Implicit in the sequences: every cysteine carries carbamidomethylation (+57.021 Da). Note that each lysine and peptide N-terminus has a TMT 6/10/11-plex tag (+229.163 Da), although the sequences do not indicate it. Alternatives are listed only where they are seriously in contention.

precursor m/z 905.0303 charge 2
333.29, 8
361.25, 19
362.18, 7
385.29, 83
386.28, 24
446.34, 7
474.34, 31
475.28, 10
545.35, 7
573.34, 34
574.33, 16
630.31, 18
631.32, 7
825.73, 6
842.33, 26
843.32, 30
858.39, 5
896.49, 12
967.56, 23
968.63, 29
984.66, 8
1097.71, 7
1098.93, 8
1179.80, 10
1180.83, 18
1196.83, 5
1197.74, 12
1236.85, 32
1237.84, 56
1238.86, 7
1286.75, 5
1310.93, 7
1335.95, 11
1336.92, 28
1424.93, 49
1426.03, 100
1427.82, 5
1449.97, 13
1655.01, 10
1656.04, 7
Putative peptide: MLVGPDAALVIDPLR, secure
Calculated mass: 1808.0433 Da
Explained intensity: 56%
Backbone bonds with an ion: 9 of 14
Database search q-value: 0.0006
Source protein: Narbonolide/10-deoxymethynolide synthase PikA1 (PAPYR_8948, A0ABQ8U9J5)
Measured neutral mass: 1808.046 Da
Residues the ladder does not order: P5-D6, I11-D12, P13-R15
Peak assignments: 333.29 [a1], 361.25 [b1], 362.18 [b1 iso1], 385.29 [y3], 386.28 [y3 iso1], 446.34 [a2], 474.34 [b2], 475.28 [b2 iso1], 545.35 [a3], 573.34 [b3], 574.33 [b3 iso1], 630.31 [b4], 631.32 [b4 iso1], 825.73 [y7], 842.33 [b6], 967.56 [y9], 984.66 [b8], 1097.71 [b9], 1179.80 [y11], 1196.83 [b10], 1236.85 [y12], 1335.95 [y13], 1424.93 [b12]

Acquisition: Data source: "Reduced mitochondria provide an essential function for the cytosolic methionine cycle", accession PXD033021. The sample was prepared from Paratrimastix pyriformis. Sample conditions: material: cells; tmt channels: differential centrifugation subcellular fractions (LOPIT). The proteins underwent trypsin digestion. Fragmentation was carried out by CID, with Orbitrap Fusion as the instrument. Fragment masses are of low resolution, good to about 0.5 m/z.